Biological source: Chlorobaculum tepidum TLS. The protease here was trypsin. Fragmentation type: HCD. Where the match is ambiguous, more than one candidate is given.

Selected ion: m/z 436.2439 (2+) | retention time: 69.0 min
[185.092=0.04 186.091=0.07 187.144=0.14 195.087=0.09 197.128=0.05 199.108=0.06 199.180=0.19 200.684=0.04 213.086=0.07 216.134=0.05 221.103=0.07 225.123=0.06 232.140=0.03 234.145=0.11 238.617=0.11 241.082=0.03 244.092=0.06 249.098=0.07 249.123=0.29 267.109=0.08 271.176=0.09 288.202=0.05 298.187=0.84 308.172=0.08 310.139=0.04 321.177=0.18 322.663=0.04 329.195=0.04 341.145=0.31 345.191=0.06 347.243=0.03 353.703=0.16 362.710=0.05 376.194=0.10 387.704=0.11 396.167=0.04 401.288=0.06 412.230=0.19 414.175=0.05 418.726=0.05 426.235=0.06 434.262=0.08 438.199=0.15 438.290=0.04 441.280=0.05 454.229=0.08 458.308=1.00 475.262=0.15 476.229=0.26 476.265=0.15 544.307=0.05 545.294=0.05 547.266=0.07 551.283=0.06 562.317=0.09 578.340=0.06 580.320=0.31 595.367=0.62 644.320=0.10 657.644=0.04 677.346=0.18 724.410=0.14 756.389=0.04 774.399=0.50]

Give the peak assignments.
| m/z | ion |
|---|---|
| 288.202 | y2 |
| 401.288 | y3 |
| 458.308 | y4 |
| 595.367 | y5 |
| 298.187 | y5(2+) |
| 724.410 | y6 |
| 362.710 | y6(2+) |
| 414.175 | b3 |
| 271.176 | y2-NH3 |
| 441.280 | y4-NH3 |
| 578.340 | y5-NH3 |
| 353.703 | y6-H2O(2+) |
| 396.167 | b3-H2O |
| 249.123 | a2 |
| 195.087 | int. HG |
| 249.098 | int. EH-H2O |
| 267.109 | int. EH |
| 308.172 | int. HGL |

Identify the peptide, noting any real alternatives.
FEHGLIR - near certain

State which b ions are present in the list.
b3.

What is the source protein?
Amidophosphoribosyltransferase (purF, Q8KFL3), residues 329 to 335.

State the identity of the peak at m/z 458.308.
m/z 458.308 represents y4, namely the last 4 residues (GLIR), charge 1+.